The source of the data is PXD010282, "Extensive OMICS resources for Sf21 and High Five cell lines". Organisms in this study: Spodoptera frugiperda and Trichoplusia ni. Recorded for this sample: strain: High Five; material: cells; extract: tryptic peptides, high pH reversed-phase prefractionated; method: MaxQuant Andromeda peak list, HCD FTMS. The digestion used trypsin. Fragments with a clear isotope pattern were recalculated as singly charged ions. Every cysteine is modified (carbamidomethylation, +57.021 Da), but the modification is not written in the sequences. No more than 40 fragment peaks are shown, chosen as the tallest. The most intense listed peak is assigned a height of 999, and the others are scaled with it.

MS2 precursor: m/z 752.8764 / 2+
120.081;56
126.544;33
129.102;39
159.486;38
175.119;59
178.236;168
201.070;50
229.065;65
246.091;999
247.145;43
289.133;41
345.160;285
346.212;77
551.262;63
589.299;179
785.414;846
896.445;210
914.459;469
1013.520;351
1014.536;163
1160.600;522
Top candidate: MNVFVEPVNEQAK (firm, 99%)
Modified residues: none
Precursor mass error: -0.6 ppm
Explained intensity: 87%
Backbone bonds with an ion: 7 of 12
Organism: Trichoplusia ni
Precursor neutral mass: 1503.738 Da
Stretches of unproven order: M1-N2, P7-V8, N9-E10, Q11-K13
Peak assignments: 346.212 [y3], 589.299 [y5], 785.414 [y7], 914.459 [y8], 1013.520 [y9], 1160.600 [y10], 246.091 [b2], 345.160 [b3], 129.102 [y1-H2O], 896.445 [y8-H2O], 229.065 [b2-NH3], 247.145 [int VF], 120.081 [imm(F)]